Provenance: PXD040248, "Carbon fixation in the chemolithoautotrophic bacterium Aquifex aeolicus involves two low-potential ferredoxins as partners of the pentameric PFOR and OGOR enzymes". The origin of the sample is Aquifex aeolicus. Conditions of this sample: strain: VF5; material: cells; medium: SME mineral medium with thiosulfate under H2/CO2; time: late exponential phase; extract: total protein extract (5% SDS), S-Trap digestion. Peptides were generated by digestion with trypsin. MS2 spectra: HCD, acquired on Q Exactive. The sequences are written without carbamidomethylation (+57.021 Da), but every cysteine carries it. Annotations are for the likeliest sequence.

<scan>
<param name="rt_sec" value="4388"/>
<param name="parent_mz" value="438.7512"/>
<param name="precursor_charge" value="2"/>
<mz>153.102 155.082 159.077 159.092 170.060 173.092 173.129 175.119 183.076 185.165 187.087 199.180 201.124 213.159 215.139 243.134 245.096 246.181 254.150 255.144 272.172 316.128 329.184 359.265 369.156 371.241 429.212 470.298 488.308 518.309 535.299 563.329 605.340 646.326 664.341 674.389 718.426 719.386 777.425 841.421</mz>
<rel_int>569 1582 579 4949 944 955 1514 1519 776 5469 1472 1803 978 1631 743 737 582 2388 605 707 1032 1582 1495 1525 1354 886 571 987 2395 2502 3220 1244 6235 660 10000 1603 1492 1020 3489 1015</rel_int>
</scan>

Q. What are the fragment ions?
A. y(1) +R at 175.119; y(2) +P at 272.172; y(3) +V at 371.241; y(4) +F at 518.309; y(6) +LS at 718.426; b(2) +AS at 159.077; y(2)-NH3 at 255.144; b(3)-H2O at 254.150

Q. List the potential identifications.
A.
1. ASLSFVPR	99%

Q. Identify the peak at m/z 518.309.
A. m/z 518.309 represents y(4), namely the last 4 residues (FVPR), charge 1+.

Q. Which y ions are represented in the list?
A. y1, y2, y3, y4 and y6.

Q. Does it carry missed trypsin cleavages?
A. None were missed.

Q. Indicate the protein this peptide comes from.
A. Na(+)/H(+) antiporter (napA3, O67823), residues 328 to 335.